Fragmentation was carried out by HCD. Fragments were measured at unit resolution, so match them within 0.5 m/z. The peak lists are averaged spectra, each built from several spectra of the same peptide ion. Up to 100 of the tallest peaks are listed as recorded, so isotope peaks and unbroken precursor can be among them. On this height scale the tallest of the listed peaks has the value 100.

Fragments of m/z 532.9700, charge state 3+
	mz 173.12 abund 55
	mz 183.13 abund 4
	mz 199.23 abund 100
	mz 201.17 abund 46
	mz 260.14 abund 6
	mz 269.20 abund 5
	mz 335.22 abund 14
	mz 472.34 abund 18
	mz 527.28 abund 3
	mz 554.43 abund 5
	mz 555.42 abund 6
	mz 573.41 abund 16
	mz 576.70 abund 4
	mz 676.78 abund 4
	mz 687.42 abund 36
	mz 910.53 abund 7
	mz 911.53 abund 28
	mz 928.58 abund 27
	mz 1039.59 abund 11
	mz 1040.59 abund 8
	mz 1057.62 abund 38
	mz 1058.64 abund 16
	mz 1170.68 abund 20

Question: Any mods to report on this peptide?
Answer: No, none.

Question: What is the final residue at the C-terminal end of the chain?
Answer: It is lysine (K).

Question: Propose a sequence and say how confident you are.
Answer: LISLLEQINTHTSK
Estimated confidence: 99%
Also possible: n/a

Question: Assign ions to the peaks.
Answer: 199.23 is a(2) | 335.22 is y(3) | 472.34 is y(4) | 527.28 is p-H2O^3 | 554.43 is b(10)-H2O^2 | 555.42 is y(5)-H2O | 573.41 is y(5) | 687.42 is y(6) | 911.53 is y(8)-NH3 | 928.58 is y(8) | 1039.59 is y(9)-H2O | 1040.59 is y(9)-H2O+i | 1057.62 is y(9) | 1058.64 is y(9)+i | 1170.68 is y(10)